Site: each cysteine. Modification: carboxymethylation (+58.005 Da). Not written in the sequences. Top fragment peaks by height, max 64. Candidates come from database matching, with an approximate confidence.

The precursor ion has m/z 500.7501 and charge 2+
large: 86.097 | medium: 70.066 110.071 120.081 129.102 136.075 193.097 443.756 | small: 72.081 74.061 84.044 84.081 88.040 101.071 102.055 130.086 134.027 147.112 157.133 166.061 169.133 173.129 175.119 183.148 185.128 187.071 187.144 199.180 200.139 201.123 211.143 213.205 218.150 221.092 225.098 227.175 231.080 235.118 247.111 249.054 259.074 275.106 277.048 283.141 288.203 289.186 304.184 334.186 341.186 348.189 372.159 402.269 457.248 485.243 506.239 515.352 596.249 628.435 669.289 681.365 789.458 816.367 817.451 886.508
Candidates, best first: {"LAFYLCGR": "75%"}
Assignments: 86.097 -> imm L/I | 120.081 -> imm F | 136.075 -> imm Y | 157.133 -> a2 | 175.119 -> y1 | 185.128 -> b2 | 506.239 -> y4 | 816.367 -> y6
Further peaks fit a co-eluting peptide: IPCLIIAAK (2+), giving 147.112 -> y1 | 211.143 -> b2 | 218.150 -> y2 | 289.186 -> y3 | 372.159 -> b3 | 402.269 -> y4 | 485.243 -> b4 | 515.352 -> y5 | 628.435 -> y6 | 789.458 -> y7 | 886.508 -> y8

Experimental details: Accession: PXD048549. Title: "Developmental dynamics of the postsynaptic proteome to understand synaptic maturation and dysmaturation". Species in the dataset: Callithrix jacchus and Mus musculus. Sample details: health: normal; time: adult; extract: postsynaptic density fraction. Digest: trypsin. MS/MS on Q Exactive HF-X, fragmentation by HCD.